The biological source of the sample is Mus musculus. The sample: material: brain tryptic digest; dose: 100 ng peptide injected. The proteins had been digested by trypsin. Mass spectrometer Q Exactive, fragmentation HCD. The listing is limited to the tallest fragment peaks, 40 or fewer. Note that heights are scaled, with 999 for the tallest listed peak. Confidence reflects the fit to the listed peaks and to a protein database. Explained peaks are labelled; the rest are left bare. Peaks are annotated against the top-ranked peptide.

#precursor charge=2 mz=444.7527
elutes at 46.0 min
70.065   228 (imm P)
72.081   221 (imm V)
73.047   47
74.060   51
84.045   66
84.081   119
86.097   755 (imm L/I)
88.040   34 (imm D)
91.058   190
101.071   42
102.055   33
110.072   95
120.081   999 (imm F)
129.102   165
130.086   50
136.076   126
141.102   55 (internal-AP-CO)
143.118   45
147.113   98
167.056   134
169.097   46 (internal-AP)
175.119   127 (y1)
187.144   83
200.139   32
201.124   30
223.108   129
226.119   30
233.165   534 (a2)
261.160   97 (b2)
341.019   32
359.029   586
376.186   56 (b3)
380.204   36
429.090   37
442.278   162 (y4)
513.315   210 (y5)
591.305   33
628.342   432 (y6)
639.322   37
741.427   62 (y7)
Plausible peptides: {"FLDAPAVR": "99%"}
Chemical formula: C41H65N11O11
Error: +4.9 ppm
Neutral mass: 887.491 Da
Specificity: one end was not made by the enzyme
Order taken from the database: P5-V7